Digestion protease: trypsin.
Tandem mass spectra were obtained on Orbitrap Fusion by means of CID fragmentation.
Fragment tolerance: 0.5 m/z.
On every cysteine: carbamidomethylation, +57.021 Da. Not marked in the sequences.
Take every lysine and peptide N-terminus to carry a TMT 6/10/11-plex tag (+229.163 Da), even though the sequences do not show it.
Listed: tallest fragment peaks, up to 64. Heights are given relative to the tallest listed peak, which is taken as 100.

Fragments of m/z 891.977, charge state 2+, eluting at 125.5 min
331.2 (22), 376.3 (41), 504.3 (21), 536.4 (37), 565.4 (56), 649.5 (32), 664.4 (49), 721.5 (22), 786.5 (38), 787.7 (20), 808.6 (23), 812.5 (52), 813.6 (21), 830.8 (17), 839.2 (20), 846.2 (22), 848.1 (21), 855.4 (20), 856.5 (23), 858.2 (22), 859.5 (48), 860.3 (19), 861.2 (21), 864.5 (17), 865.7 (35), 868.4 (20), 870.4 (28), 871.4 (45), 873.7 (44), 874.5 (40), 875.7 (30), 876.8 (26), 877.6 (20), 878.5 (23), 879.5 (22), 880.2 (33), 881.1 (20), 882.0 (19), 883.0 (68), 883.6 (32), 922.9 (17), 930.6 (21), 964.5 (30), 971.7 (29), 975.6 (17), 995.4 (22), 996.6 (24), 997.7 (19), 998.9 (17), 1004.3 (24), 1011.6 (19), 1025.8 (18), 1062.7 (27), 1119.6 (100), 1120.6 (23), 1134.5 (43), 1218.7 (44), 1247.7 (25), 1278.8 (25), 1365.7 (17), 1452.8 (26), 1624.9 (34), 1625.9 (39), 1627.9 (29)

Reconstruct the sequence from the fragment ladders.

The neutral mass calculated from the precursor m/z 891.977 and charge 2+ is 1781.939 Da.

Series: y; read from: C-terminus; start: water plus a proton (19.018):
y1 376.3: +357.3 = K(+229.16)
y2 536.4: +160.1 = C(+57.02)
y3 649.5: +113.1 = L/I
y4 812.5: +163.0 = Y
y5 975.6: +163.1 = Y
y6 1062.7: +87.1 = S
y7 1119.6: +56.9 = G
y8 1218.7: +99.1 = V
y9 1365.7: +147.0 = F
y10 1452.8: +87.1 = S
Final y -> MH+: 330.1 = T with the terminal +229.16

b ions in order from the N-terminus, measured from a proton (1.007):
b1 331.2: +330.2 = T with the terminal +229.16
b3 565.4: +234.2 = a gap that fits A + Y, or F + S, or H + P, or M(+15.99) + S (order open)
b4 664.4: +99.0 = V
b5 721.5: +57.1 = G
b7 971.7: +250.2 = a gap that fits H + L/I, or S + Y (order open)
b8 1134.5: +162.8 = Y
b9 1247.7: +113.2 = L/I
Step from the last b ion to MH+ less water: 517.2 = a gap that fits C(+57.02) + K(+229.16) (order open)

The peptide assignment is TSFVGSYYLCK, for which the calculated mass is 1781.943 Da. The steps do not tell L from I, so the letters chosen there are not shown by the ladders.

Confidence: very strong
Matched peaks: 331.2 = b1; 376.3 = y1; 536.4 = y2; 565.4 = b3; 649.5 = y3; 664.4 = b4; 721.5 = b5; 812.5 = y4; 813.6 = y4 iso1; 883.0 = precursor-H2O^2; 971.7 = b7; 975.6 = y5; 1062.7 = y6; 1119.6 = y7; 1120.6 = y7 iso1; 1134.5 = b8; 1218.7 = y8; 1247.7 = b9; 1365.7 = y9; 1452.8 = y10